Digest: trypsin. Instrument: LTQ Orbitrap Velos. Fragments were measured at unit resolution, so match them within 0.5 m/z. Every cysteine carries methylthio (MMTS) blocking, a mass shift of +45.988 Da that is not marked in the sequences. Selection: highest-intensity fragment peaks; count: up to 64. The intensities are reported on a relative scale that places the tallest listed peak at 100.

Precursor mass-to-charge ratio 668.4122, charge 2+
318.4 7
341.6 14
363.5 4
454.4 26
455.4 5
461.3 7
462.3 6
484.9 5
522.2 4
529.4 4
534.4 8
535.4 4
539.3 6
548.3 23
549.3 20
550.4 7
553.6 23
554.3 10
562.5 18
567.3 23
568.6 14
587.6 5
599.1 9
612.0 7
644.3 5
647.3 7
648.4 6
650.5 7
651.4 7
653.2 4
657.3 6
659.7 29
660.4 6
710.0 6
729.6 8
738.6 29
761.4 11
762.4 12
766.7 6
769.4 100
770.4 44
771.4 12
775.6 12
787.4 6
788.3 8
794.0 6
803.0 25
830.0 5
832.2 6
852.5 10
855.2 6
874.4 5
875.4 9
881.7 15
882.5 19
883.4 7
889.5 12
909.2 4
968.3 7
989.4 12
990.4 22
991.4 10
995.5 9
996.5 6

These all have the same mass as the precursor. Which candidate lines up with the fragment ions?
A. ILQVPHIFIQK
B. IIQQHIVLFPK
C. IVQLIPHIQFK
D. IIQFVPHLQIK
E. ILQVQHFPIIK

Chosen: C (IVQLIPHIQFK). The matched b and y ions number 5 for A, 2 for B, 10 for C, 1 for D and 3 for E.

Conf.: 0.99
Assigned peaks:
b4	454.4
b4 13C	455.4
a5	539.3
y9(2+)	562.5
b5	567.3
b6-NH3	647.3
parent-H2O(2+)	659.7
y6	769.4
y6 13C	770.4
y7	882.5
y7 13C	883.4
y8	995.5
y8 13C	996.5